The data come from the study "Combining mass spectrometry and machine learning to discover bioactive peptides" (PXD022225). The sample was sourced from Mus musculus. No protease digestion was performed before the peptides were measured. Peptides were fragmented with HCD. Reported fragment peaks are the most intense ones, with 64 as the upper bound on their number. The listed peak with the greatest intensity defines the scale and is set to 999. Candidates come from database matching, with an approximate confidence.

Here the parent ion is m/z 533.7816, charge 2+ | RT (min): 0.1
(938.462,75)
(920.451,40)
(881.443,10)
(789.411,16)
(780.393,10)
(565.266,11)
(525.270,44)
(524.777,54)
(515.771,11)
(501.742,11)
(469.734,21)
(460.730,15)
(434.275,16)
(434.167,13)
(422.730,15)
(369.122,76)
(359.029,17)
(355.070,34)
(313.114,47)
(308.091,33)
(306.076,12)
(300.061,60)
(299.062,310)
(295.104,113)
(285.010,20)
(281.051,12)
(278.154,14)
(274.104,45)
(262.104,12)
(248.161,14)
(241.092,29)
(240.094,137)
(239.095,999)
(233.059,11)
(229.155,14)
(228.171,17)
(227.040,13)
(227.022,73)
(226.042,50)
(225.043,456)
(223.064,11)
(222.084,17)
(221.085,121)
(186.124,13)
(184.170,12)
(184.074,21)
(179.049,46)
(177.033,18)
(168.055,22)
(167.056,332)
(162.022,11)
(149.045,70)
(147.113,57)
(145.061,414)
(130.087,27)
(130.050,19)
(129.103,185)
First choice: KGTSKESAMK
Posterior probability: 90%
Bond coverage: 6 of 9
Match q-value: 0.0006
Matched peaks:
129.103	y1-H2O
130.087	y1-NH3
147.113	y1
186.124	b2
278.154	y2
460.730	b9^2+
469.734	y9^2+
524.777	precursor-H2O^2+
525.270	precursor-NH3^2+
565.266	y5
780.393	y7
789.411	b8
881.443	y8
920.451	b9
938.462	y9